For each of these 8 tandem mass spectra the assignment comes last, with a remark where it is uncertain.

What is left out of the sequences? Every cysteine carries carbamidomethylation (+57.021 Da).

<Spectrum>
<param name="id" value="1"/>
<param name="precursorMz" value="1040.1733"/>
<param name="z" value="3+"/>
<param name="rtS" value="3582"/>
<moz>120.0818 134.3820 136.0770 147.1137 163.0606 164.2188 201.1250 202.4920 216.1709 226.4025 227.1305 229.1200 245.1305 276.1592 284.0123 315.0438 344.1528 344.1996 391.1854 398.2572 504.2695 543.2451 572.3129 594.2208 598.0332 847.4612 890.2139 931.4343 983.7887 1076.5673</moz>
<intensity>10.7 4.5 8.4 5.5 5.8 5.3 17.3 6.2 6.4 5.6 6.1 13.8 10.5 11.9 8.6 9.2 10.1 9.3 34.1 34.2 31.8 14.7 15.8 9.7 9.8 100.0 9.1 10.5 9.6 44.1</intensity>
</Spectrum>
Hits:
* DLDAGAYGSVAYALFQGDEVTQPFVIDEK | probable, 90%
Modifications: none | Matched intensity: 69% | Backbone bonds with an ion: 8 of 28 | Protein: Protocadherin beta-5 (PCDHB5, Q9Y5E4) | Position in protein: 268-296 | Taxon: Homo sapiens | Measured neutral mass: 3117.498 Da
Peak labels: 120.0818 F immonium | 136.0770 Y immonium | 147.1137 y1+ | 201.1250 a2+ | 229.1200 b2+ | 245.1305 internal PF | 276.1592 y2+ | 344.1996 internal PFV | 391.1854 y3+ | 504.2695 y4+ | 543.2451 b6+ | 572.3129 internal PFVID | 847.4612 y7+ | 1076.5673 y9+

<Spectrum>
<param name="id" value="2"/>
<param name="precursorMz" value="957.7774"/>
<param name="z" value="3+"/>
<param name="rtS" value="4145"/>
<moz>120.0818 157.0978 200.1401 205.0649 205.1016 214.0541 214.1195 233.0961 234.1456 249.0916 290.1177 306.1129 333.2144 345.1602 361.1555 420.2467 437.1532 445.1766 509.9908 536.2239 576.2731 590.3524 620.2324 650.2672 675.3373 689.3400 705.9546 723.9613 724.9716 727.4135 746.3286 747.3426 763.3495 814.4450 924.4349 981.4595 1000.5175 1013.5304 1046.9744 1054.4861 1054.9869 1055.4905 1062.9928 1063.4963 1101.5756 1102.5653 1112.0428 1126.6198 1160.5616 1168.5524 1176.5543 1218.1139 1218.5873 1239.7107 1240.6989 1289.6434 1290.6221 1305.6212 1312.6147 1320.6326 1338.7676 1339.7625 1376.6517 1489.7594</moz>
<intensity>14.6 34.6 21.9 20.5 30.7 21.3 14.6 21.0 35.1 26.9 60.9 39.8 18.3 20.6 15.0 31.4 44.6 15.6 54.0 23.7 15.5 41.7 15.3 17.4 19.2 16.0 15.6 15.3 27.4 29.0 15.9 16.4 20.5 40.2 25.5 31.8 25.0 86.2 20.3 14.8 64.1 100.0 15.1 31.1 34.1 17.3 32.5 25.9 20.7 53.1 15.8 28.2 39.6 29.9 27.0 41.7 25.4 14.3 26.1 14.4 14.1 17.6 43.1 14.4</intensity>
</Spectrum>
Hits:
* TM(ox)GMVNIFNGDADLSGMTWSHGLSVSK | uncertain, 55%
* TMGM(ox)VNIFNGDADLSGMTWSHGLSVSK | uncertain, 45%
Protein: Serpin B4 (SERPINB4, P48594) | Position in protein: 301-327 | Taxon: Homo sapiens | Measured neutral mass: 2870.310 Da
Peak labels, assuming the first: 120.0818 F immonium | 205.0649 internal M(ox)G | 205.1016 internal MT-CO | 214.1195 internal VN | 233.0961 internal MT | 234.1456 y2+ | 249.0916 b2+ | 290.1177 internal GMT | 306.1129 b3+ | 333.2144 y3+ | 345.1602 internal MVN | 420.2467 y4+ | 437.1532 b4+ | 536.2239 b5+ | 590.3524 y6+ | 650.2672 b6+ | 727.4135 y7+ | 746.3286 b7-NH3+ | 763.3495 b7+ | 814.4450 y8+ | 924.4349 y18++ | 981.4595 y19++ | 1000.5175 y9+ | 1054.9869 y20++ | 1055.4905 y20++ isotope | 1101.5756 y10+ | 1168.5524 y22++ | 1289.6434 y12+ | 1489.7594 y14+

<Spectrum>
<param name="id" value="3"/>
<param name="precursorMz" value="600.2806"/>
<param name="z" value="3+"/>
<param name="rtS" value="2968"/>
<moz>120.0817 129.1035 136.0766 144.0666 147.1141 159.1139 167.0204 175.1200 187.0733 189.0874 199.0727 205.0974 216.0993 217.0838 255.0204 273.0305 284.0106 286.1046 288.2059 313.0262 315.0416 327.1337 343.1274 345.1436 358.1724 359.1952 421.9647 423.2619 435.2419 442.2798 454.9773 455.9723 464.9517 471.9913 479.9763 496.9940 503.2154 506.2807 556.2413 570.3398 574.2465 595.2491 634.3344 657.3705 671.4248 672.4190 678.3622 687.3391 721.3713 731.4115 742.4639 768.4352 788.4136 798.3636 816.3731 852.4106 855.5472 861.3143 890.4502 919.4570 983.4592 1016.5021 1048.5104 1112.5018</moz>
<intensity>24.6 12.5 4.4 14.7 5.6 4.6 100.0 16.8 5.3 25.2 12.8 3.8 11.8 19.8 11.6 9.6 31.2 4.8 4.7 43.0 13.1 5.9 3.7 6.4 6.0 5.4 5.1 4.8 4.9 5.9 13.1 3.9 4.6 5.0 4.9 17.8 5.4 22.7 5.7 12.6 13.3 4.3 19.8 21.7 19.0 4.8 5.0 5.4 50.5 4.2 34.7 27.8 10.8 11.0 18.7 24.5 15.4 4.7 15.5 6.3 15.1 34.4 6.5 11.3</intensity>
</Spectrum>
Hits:
* DTSGAAALEMMSQAM(ox)IR | secure, 99%
Modifications: oxidation on M15 | Matched intensity: 40% | Backbone bonds with an ion: 12 of 16 | Protein: RNA polymerase II-associated factor 1 homolog (PAF1, Q8N7H5) | Position in protein: 231-247 | Taxon: Homo sapiens | Measured neutral mass: 1797.820 Da
Peak labels: 175.1200 y1+ | 189.0874 a2+ | 199.0727 b2-H2O+ | 216.0993 internal SGA | 217.0838 b2+ | 286.1046 b3-H2O+ | 288.2059 y2+ | 343.1274 b4-H2O+ | 435.2419 y3+ | 442.2798 y4-CH4SO+ | 503.2154 b6+ | 506.2807 y4+ | 556.2413 b7-H2O+ | 570.3398 y5-CH4SO+ | 574.2465 b7+ | 634.3344 y5+ | 657.3705 y6-CH4SO+ | 687.3391 b8+ | 721.3713 y6+ | 788.4136 y7-CH4SO+ | 798.3636 b9-H2O+ | 816.3731 b9+ | 852.4106 y7+ | 919.4570 y8-CH4SO+ | 983.4592 y8+ | 1112.5018 y9+

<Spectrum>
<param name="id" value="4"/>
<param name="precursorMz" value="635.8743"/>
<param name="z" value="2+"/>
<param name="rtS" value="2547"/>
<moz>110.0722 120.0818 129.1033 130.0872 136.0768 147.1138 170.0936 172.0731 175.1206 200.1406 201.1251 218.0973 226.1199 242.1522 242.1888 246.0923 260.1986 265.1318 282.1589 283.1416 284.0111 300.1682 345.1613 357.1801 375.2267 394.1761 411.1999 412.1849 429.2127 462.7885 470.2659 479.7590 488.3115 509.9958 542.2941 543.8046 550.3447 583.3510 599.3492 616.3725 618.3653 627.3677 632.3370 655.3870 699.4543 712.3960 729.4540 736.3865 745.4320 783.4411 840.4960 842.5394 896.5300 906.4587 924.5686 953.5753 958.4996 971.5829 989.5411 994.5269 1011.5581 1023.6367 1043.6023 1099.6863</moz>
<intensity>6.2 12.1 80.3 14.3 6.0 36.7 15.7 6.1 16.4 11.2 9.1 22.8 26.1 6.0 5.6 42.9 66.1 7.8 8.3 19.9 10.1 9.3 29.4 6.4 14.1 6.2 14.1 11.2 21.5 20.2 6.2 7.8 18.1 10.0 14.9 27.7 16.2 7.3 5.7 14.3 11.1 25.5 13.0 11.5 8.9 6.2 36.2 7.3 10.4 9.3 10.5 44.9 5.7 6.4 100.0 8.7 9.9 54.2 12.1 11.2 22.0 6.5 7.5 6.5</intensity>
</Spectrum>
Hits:
* GNKELLQLDIK | secure, 99%
Modifications: none | Matched intensity: 56% | Backbone bonds with an ion: 9 of 10 | Protein: Protocadherin beta-5 (PCDHB5, Q9Y5E4) | Position in protein: 70-80 | Taxon: Homo sapiens | Measured neutral mass: 1269.734 Da
Peak labels: 129.1033 y1-H2O+ | 130.0872 y1-NH3+ | 147.1138 y1+ | 172.0731 b2+ | 242.1522 internal LQ | 242.1888 y2-H2O+ | 260.1986 y2+ | 282.1589 b3-H2O+ | 283.1416 b3-NH3+ | 300.1682 b3+ | 357.1801 internal QLD | 375.2267 y3+ | 411.1999 b4-H2O+ | 412.1849 b4-NH3+ | 429.2127 b4+ | 470.2659 internal LQLD | 488.3115 y4+ | 542.2941 b5+ | 550.3447 y9++ | 599.3492 y5-NH3+ | 616.3725 y5+ | 627.3677 parent-NH3++ | 655.3870 b6+ | 729.4540 y6+ | 783.4411 b7+ | 842.5394 y7+ | 896.5300 b8+ | 953.5753 y8-H2O+ | 971.5829 y8+ | 994.5269 b9-NH3+ | 1011.5581 b9+ | 1099.6863 y9+

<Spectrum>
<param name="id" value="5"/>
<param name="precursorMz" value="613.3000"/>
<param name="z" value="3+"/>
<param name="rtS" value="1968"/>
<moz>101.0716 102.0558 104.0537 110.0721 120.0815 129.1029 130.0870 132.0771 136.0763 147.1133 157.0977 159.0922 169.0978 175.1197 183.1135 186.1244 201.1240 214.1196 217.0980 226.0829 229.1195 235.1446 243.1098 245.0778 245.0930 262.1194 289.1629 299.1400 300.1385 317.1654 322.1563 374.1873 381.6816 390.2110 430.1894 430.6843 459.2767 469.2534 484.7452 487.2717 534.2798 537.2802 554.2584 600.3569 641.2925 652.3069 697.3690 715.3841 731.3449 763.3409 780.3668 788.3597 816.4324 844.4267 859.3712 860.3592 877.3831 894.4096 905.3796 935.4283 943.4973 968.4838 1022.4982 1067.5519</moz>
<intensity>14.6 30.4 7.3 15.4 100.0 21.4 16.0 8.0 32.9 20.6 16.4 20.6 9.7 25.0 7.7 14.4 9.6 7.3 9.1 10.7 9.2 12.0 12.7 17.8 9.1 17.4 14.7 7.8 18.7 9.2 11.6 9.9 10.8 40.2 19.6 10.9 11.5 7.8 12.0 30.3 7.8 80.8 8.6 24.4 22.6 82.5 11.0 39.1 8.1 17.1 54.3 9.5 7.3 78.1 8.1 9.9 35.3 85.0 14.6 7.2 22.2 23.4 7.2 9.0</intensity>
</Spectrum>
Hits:
* (ac)-M(ox)KGLIDEVNQDFTNR | secure, 98%
Modifications: acetylation on the N-terminus and oxidation on M1 | Matched intensity: 50% | Backbone bonds with an ion: 7 of 14 | Protein: Fibrinogen alpha chain (FGA, P02671) | Position in protein: 70-84 | Taxon: Homo sapiens | Measured neutral mass: 1836.878 Da
Peak labels: 101.0716 Q immonium | 102.0558 E immonium | 104.0537 M immonium | 120.0815 F immonium | 175.1197 y1+ | 186.1244 internal KG | 201.1240 internal ID-CO | 214.1196 internal VN | 229.1195 internal ID | 243.1098 internal NQ | 245.0778 internal DE | 289.1629 y2+ | 300.1385 b2-H2O+ | 381.6816 y6-H2O++ | 390.2110 y3+ | 537.2802 y4+ | 652.3069 y5+ | 763.3409 y6-NH3+ | 780.3668 y6+ | 877.3831 y7-NH3+ | 894.4096 y7+

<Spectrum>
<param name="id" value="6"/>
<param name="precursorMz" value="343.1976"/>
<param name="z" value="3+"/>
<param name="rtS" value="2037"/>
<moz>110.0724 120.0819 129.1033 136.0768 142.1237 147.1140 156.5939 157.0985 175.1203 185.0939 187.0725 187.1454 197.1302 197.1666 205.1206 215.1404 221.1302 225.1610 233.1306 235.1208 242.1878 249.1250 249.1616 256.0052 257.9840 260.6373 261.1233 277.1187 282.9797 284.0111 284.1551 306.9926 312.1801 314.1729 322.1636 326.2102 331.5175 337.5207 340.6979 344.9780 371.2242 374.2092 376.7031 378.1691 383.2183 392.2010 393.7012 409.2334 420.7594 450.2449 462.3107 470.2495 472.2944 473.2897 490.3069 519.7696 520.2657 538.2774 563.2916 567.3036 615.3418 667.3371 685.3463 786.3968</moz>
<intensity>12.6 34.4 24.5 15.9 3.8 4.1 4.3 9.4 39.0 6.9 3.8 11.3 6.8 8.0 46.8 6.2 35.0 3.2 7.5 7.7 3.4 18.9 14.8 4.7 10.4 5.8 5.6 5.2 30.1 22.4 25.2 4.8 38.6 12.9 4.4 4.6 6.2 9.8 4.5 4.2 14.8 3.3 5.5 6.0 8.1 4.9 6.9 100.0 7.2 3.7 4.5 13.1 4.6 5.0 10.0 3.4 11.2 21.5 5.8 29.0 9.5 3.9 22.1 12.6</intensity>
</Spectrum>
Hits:
* KLTFEPHR | secure, 99%
Modifications: none | Matched intensity: 59% | Backbone bonds with an ion: 7 of 7 | Protein: Probable E3 ubiquitin-protein ligase HERC1 (HERC1, Q15751) | Position in protein: 448-455 | Taxon: Homo sapiens | Measured neutral mass: 1026.571 Da
Peak labels: 110.0724 H immonium | 120.0819 F immonium | 156.5939 y2++ | 175.1203 y1+ | 187.1454 internal LT-CO | 197.1302 internal LT-H2O | 205.1206 y3++ | 215.1404 internal LT | 221.1302 internal TF-CO | 225.1610 b2-NH3+ | 235.1208 internal PH | 242.1878 b2+ | 249.1250 internal TF | 260.6373 y4-H2O++ | 277.1187 internal FE | 312.1801 y2+ | 326.2102 b3-NH3+ | 337.5207 parent-NH3+++ | 378.1691 internal TFE | 393.7012 y6++ | 409.2334 y3+ | 450.2449 y7++ | 462.3107 a4+ | 472.2944 b4-H2O+ | 490.3069 b4+ | 520.2657 y4-H2O+ | 538.2774 y4+ | 667.3371 y5-H2O+ | 685.3463 y5+ | 786.3968 y6+

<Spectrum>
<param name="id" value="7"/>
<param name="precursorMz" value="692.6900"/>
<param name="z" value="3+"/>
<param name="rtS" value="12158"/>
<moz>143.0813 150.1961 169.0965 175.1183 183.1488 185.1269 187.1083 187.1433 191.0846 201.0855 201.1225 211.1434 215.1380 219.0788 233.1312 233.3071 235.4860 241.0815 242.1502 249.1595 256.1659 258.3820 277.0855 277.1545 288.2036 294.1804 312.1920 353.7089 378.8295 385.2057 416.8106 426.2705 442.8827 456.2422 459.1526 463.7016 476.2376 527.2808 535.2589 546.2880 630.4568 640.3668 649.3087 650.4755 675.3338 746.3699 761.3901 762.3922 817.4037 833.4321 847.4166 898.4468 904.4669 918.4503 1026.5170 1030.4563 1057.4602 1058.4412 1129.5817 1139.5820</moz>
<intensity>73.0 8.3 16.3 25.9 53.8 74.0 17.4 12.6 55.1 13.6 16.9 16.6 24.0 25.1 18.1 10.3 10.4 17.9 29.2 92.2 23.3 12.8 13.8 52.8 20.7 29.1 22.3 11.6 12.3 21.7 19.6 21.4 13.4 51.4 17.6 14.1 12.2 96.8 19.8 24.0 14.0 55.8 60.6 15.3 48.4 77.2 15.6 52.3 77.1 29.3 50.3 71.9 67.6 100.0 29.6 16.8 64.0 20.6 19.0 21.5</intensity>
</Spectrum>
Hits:
* YLLSQSSPAPLTAAEEELR picked at isotope +1 | uncertain, 60%
* YLLSQ(deam)SSPAPLTAAEEELR | outside chance, 30%
Protein: Twinfilin-1 (TWF1, Q12792) | Position in protein: 137-155 | Taxon: Homo sapiens | Measured neutral mass: 2075.048 Da (M+1 peak)
Peak labels, assuming the first: 175.1183 y1+ | 249.1595 a2+ | 277.1545 b2+ | 288.2036 y2+ | 294.1804 internal PLT-H2O | 312.1920 internal PLT | 546.2880 y4+ | 675.3338 y5+ | 746.3699 y6+ | 761.3901 b7-H2O+ | 762.3922 b7-H2O+ isotope | 817.4037 y7+ | 918.4503 y8+ | 1026.5170 b10-H2O+

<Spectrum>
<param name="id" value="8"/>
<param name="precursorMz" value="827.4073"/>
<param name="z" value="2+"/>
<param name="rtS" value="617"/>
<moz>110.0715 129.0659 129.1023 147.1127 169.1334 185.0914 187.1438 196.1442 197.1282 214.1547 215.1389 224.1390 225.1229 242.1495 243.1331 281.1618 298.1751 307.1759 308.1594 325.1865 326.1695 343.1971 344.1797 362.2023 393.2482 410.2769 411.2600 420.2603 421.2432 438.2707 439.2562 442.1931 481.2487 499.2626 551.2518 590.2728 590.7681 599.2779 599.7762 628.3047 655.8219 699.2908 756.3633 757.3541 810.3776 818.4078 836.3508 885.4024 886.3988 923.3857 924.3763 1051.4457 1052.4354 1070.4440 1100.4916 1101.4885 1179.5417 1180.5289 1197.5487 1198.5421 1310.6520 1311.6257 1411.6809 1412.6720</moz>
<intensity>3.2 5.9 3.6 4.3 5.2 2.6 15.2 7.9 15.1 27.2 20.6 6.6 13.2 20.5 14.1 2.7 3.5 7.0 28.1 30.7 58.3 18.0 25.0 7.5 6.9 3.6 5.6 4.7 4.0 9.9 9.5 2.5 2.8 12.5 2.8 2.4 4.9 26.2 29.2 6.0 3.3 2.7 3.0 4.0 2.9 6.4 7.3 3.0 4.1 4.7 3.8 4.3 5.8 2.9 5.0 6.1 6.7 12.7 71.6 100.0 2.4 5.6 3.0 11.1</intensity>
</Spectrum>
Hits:
* QITIPSQEQEHSQK picked at isotope +1 | outside chance, 30%
* QITIPSQ(deam)EQEHSQK | outside chance, 30%
* QITIPSQEQ(deam)EHSQK | outside chance, 25%
* something else | outside chance, 15%
Protein: Semenogelin-1 (SEMG1, P04279) | Position in protein: 329-342 | Taxon: Homo sapiens | Measured neutral mass: 1652.800 Da (M+1 peak)
Peak labels, assuming the first: 110.0715 H immonium | 129.1023 y1-H2O+ | 147.1127 y1+ | 185.0914 internal PS | 187.1438 internal IT-CO | 197.1282 internal IT-H2O | 214.1547 a2+ | 215.1389 internal IT | 224.1390 b2-H2O+ | 225.1229 b2-NH3+ | 242.1495 b2+ | 298.1751 internal IPS | 325.1865 b3-H2O+ | 326.1695 b3-NH3+ | 343.1971 b3+ | 362.2023 y3+ | 438.2707 b4-H2O+ | 439.2562 b4-NH3+ | 442.1931 internal PSQE | 481.2487 y4-H2O+ | 499.2626 y4+ | 590.2728 y10-H2O++ | 590.7681 y10-NH3++ | 599.2779 y10++ | 599.7762 y10++ isotope | 628.3047 y5+ | 655.8219 y11++ | 699.2908 internal PSQEQE | 756.3633 y6+ | 818.4078 parent-NH3++ | 885.4024 y7+ | 886.3988 y7+ isotope | 1100.4916 y9+ | 1101.4885 y9+ isotope | 1179.5417 y10-H2O+ | 1180.5289 y10-NH3+ | 1197.5487 y10+ | 1198.5421 y10+ isotope | 1411.6809 y12+ | 1412.6720 y12+ isotope

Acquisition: The sample is from Homo sapiens. Cleaved with trypsin. Fragmentation mode: HCD.